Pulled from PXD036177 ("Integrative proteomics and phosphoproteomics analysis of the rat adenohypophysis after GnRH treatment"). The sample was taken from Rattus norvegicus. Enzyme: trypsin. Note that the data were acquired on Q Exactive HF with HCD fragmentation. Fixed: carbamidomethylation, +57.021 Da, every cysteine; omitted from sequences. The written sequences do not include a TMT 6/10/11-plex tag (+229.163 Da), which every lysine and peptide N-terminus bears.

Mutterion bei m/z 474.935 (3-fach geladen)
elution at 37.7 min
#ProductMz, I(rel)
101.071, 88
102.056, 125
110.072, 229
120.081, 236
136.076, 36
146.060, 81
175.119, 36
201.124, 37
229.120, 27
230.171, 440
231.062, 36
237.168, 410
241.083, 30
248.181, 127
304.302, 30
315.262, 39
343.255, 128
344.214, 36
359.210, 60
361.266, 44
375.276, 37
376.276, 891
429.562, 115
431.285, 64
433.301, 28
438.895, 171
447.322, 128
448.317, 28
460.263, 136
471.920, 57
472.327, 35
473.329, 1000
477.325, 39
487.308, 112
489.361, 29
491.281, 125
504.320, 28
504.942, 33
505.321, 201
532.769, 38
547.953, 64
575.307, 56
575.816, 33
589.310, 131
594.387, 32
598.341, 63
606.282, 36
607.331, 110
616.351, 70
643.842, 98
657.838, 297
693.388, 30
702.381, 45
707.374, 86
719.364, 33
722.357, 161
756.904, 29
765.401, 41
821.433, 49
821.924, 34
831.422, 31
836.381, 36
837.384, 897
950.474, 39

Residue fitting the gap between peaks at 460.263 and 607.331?
They sit 147.068 apart, and that matches phenylalanine (F) (residue mass 147.068).

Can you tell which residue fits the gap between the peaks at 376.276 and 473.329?
Peak-to-peak difference 97.053; matches proline (P), residue mass 97.053.

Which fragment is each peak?
376.276 y1 +K, 473.329 y2 +P, 237.168 y2²⁺, 359.210 b1 +E, 460.263 b2 +T, 607.331 b3 +F, 722.357 b4 +D, 837.384 b5 +D, 950.474 b6 +L, 201.124 internal DL-CO, 229.120 internal DL, 231.062 internal DD, 102.056 immonium E, 120.081 immonium F, 230.171 intact tag

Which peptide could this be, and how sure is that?
ETFDDLPK - 0.99

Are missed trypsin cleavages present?
None present.

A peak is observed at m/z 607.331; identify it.
Peak at m/z 607.331, assigned b3: the first 3 residues (ETF), charge 1+.